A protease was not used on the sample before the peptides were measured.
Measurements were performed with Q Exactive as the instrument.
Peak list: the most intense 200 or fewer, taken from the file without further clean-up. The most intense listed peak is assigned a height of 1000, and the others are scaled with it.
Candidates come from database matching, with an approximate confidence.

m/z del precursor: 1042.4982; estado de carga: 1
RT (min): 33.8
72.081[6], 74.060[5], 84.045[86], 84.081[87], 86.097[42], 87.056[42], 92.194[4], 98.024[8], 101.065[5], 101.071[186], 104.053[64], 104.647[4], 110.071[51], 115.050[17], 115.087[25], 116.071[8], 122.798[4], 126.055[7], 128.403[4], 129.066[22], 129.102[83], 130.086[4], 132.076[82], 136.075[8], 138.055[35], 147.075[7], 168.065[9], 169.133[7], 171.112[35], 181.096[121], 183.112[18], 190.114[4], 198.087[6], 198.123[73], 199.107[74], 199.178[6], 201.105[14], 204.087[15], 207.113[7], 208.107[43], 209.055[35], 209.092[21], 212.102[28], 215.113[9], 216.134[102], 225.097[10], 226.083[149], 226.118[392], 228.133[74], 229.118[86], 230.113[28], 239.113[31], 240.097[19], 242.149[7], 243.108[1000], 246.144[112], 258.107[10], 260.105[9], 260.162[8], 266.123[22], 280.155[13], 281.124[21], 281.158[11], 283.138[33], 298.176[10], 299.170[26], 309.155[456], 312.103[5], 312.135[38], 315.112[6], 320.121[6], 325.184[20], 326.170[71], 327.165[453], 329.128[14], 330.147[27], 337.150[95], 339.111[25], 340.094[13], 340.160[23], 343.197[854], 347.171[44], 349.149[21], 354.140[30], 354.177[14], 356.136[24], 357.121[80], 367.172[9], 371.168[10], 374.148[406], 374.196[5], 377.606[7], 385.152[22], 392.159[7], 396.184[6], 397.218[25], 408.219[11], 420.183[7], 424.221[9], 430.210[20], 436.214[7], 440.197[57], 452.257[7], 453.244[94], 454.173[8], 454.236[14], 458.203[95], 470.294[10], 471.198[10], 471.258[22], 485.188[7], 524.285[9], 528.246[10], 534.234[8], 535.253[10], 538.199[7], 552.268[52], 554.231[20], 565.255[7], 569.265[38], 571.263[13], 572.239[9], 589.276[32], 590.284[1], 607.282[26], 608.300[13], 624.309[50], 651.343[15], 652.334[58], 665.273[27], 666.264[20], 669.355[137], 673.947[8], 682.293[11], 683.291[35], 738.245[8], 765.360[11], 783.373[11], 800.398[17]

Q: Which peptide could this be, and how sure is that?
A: NQMPTQPQV - 0.99

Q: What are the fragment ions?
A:
y2: 246.144
y3: 343.197
y4: 471.258
y6: 669.355
y7: 800.398
b2: 243.108
b3: 374.148
b4: 471.198
y2-H2O: 228.133
y3-H2O: 325.184
y4-H2O: 453.244
y6-H2O: 651.343
y6-NH3: 652.334
y7-NH3: 783.373
b4-NH3: 454.173
b6-H2O: 682.293
a1: 87.056
a2: 215.113
int(PTQ-H2O): 309.155
int(MPT-H2O): 312.135
int(PTQ): 327.165
int(MPT): 330.147
int(QPQ): 354.177
int(PTQP): 424.221
int(QMPT): 458.203
immonium V: 72.081
immonium T: 74.060
immonium Q-NH3: 84.045
immonium Q: 101.071
immonium M: 104.053